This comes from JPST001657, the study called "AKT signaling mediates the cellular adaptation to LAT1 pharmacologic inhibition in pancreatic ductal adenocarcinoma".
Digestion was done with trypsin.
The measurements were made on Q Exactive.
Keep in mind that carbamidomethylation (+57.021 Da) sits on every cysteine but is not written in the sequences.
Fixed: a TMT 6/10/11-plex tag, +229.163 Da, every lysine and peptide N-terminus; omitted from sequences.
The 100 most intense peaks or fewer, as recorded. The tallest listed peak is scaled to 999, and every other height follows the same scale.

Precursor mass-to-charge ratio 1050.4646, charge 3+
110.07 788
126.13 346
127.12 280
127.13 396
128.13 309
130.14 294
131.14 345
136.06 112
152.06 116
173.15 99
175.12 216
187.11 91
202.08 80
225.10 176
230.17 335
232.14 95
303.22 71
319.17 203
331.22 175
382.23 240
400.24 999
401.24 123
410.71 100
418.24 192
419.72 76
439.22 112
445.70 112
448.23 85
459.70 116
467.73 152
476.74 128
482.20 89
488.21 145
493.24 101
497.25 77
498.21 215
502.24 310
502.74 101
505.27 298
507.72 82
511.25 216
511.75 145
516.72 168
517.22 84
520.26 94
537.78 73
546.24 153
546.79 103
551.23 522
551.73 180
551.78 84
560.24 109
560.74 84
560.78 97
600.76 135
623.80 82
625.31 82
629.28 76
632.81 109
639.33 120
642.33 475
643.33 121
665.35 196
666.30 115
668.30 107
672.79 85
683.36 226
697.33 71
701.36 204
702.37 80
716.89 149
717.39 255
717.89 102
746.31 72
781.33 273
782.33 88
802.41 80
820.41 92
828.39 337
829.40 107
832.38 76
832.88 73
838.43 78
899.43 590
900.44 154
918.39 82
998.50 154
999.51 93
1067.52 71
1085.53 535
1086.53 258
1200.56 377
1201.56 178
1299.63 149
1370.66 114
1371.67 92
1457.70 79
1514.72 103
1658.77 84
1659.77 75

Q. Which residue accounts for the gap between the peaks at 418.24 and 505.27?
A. The match is serine (S): gap 87.03, residue mass 87.03.

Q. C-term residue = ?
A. R = arginine.

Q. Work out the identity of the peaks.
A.
175.12 y1
232.14 y2
319.17 y3
418.24 y4
505.27 y5
642.33 y6
828.39 y8
899.43 y9
998.50 y10
1085.53 y11
1200.56 y12
1299.63 y13
1370.66 y14
1457.70 y15
1514.72 y16
1658.77 y18
331.22 b1
498.21 b2
666.30 b4
781.33 b5
918.39 b6
459.70 b6^2
488.21 b7^2
516.72 b8^2
560.24 b9^2
746.31 b13^2
625.31 y6-NH3
1067.52 y11-H2O
400.24 b2-H3PO4
683.36 b5-H3PO4
820.41 b6-H3PO4
410.71 b6-H3PO4^2
439.22 b7-H3PO4^2
467.73 b8-H3PO4^2
507.72 b8-H2O^2
511.25 b9-H3PO4^2
551.23 b9-H2O^2
560.78 b10-H3PO4^2
600.76 b10-H2O^2
629.28 b11-H2O^2
632.81 b12-H3PO4^2
672.79 b12-H2O^2
697.33 b13-H3PO4^2
303.22 a1
187.11 int(SV)
202.08 int(GGS)
225.10 int(HS)
110.07 Imm-H
230.17 cleaved tag
126.13 reporter
127.12 reporter
127.13 reporter
128.13 reporter
130.14 reporter
131.14 reporter
401.24 b2-H3PO4 iso1
511.75 b9-H3PO4^2 iso1
517.22 b8^2 iso1
551.73 b9-H2O^2 iso1
560.74 b9^2 iso1
643.33 y6 iso1
782.33 b5 iso1
829.40 y8 iso1
900.44 y9 iso1
999.51 y10 iso1
1086.53 y11 iso1
1201.56 y12 iso1
1371.67 y14 iso1
1659.77 y18 iso1

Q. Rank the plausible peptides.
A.
  TS[+79.9663]PADHGGSVGSESGGSAVDSVAGEHSVSGR: 0.90

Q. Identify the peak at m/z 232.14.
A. m/z 232.14 corresponds to y2, i.e. the last 2 residues (GR), charge 1+.

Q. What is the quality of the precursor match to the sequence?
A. The mass error is -5.6 ppm, as the calculated m/z is 1050.4705.

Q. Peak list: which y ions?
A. y1, y2, y3, y4, y5, y6, y8, y9, y10, y11, y12, y13, y14, y15, y16 and y18.